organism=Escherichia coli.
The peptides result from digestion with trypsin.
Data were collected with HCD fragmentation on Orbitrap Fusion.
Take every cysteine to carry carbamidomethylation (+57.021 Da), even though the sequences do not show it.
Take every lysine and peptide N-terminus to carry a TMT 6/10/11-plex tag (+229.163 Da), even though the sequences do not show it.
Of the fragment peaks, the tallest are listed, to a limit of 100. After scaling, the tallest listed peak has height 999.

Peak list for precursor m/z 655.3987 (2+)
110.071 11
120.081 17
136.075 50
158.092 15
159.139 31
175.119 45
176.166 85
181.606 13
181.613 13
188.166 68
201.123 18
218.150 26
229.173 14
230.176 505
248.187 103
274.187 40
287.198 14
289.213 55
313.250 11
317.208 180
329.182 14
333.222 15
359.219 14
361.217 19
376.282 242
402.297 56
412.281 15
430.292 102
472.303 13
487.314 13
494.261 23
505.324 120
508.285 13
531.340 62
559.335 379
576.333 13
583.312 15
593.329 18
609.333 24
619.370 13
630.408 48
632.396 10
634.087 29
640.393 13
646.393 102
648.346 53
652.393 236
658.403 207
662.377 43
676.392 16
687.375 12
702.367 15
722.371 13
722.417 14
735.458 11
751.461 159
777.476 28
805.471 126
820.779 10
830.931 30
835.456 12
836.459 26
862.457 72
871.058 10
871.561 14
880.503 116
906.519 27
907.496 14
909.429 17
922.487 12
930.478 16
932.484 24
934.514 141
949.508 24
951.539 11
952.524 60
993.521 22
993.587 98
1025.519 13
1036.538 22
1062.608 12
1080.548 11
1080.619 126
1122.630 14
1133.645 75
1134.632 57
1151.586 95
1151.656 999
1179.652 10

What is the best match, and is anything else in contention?
- SLEVFEK	confident, 99%

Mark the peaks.
376.282,y1+
505.324,y2+
652.393,y3+
751.461,y4+
880.503,y5+
993.587,y6+
317.208,b1+
430.292,b2+
559.335,b3+
658.403,b4+
805.471,b5+
934.514,b6+
487.314,y2-H2O+
412.281,b2-H2O+
640.393,b4-H2O+
289.213,a1+
402.297,a2+
531.340,a3+
630.408,a4+
777.476,a5+
906.519,a6+
646.393,p-H2O++
120.081,Imm-F

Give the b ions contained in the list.
b1, b2, b3, b4, b5 and b6.

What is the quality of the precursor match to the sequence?
Error in ppm: +10.2 (calculated m/z 655.3920).

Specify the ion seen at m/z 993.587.
At m/z 993.587 the ion is y6+, which denotes the last 6 residues (LEVFEK), charge 1+.